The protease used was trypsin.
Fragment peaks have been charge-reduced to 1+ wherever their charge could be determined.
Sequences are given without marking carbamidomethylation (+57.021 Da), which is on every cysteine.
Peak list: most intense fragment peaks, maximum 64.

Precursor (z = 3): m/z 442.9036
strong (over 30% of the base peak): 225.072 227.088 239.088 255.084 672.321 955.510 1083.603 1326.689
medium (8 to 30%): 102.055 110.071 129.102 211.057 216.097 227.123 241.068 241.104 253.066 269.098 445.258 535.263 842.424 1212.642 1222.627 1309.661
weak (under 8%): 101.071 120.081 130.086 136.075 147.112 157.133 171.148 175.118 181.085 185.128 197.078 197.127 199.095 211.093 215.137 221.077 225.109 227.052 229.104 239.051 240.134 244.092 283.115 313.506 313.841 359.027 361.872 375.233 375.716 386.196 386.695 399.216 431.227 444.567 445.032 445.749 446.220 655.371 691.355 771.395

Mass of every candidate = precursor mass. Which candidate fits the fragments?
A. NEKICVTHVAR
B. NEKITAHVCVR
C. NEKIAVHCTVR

C. Matches (b and y ions) = 6 for A, 6 for B and 12 for C.

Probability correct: 0.99
Marked peaks: 175.118 (y1 +R), 375.233 (y3 +TV), 535.263 (y4 +C), 672.321 (y5 +H), 771.395 (y6 +V), 386.196 (y6++), 842.424 (y7 +A), 955.510 (y8 +I), 1083.603 (y9 +K), 361.872 (y9+++), 1212.642 (y10 +E), 244.092 (b2 +NE), 655.371 (b6), 216.097 (a2), 1326.689 (p), 102.055 (immonium E), 110.071 (immonium H)